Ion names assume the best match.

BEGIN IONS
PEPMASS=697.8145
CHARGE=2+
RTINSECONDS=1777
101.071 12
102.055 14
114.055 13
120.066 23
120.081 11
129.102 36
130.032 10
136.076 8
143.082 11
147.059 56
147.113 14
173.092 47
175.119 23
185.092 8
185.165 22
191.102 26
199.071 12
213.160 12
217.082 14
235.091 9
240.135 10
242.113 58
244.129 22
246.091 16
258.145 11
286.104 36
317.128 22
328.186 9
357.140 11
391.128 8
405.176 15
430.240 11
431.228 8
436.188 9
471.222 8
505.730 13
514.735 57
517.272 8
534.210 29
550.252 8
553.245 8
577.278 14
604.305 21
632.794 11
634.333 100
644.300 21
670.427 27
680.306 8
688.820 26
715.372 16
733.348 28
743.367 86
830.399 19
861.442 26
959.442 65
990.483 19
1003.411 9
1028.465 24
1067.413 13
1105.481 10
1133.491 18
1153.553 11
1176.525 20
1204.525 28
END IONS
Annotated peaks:
* 120.066 = y1+
* 191.102 = y2+
* 436.188 = y4+
* 644.300 = b6+
* 743.367 = b7+
* 830.399 = b8+
* 959.442 = b9+
* 1133.491 = b10+
* 1204.525 = b11+
* 102.055 = y1-H2O+
* 173.092 = y2-H2O+
* 244.129 = y3-H2O+
* 471.222 = b9-H2O++
* 715.372 = a7+
* 1176.525 = a11+
* 240.135 = internal SAV-H2O
* 258.145 = internal SAV
* 317.128 = internal C[Propionamide]AA
* 391.128 = internal SEC[Propionamide]
Sequences that fit:
1) VDRDSAVSEC[Propionamide]AAT (prob. 0.90)
Monoisotopic mass: 1393.6144 Da
Error: +0.1 ppm
Share of listed intensity explained: 34%
Source protein: Superoxide dismutase (Esi_0598_0011, D7G508)
Organism: Ectocarpus siliculosus
Neutral mass: 1393.614 Da
Residues the ladder does not order: V1-A6

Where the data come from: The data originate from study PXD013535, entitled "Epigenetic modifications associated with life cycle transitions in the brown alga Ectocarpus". This one is from Ectocarpus siliculosus. The sample: strain: Ec32; material: histones from isolated nuclei; extract: acid-extracted histones, SDS-PAGE gel band, protease digest. Proteolytic enzyme: trypsin. Note that the data were acquired on Q Exactive HF-X with HCD fragmentation.